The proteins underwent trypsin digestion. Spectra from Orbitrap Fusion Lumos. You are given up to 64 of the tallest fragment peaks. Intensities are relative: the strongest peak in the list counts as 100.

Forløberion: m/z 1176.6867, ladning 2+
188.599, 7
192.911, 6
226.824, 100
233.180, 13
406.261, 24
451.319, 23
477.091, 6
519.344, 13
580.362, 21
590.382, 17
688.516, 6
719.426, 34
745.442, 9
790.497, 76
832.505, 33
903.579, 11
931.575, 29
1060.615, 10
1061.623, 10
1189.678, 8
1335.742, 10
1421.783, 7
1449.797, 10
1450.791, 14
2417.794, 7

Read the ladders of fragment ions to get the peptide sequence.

Precursor at m/z 1176.6867 and 2+, hence neutral mass 2351.359 Da.

Stepping through the y ions from the C-terminus, beginning from water plus a proton (19.018):
y1 451.319: +432.301 = K(+304.21)
y2 580.362: +129.043 = E
y4 790.497: +210.135 = a gap (could be L/I + P, in either order)
y5 903.579: +113.082 = L/I
y? 1421.783: +518.204 = an open gap
Mass difference, last y ion to MH+: 930.58 = an open gap

We read the b series from the N-terminus, starting from a proton (1.007):
b1 406.261: +405.254 = T with the terminal +304.21
b2 519.344: +113.083 = L/I
b3 590.382: +71.038 = A
b4 719.426: +129.044 = E
b5 832.505: +113.079 = L/I
b6 931.575: +99.070 = V
b7 1060.615: +129.040 = E
b9 1335.742: +275.127 = a gap (could be F + Q, in either order)
b10 1449.797: +114.055 = N

These steps get as far as [+304.2071]-TLAELVE<275.127>NL<210.135>EK[+304.2071], leaving the gaps open. L = Leu or Ile.

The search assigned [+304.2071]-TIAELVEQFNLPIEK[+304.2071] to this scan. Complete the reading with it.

QF weighs 275.127, for the gap of 275.127.
PI weighs 210.137, for the gap of 210.135.
The whole peptide comes to 2351.360 Da, against 2351.359 measured.

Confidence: 99%
Peak labels:
451.319  y1
580.362  y2
790.497  y4
903.579  y5
1421.783  y9
406.261  b1
519.344  b2
590.382  b3
719.426  b4
832.505  b5
931.575  b6
1060.615  b7
1335.742  b9
1449.797  b10
1061.623  b7 M+1
1450.791  b10 M+1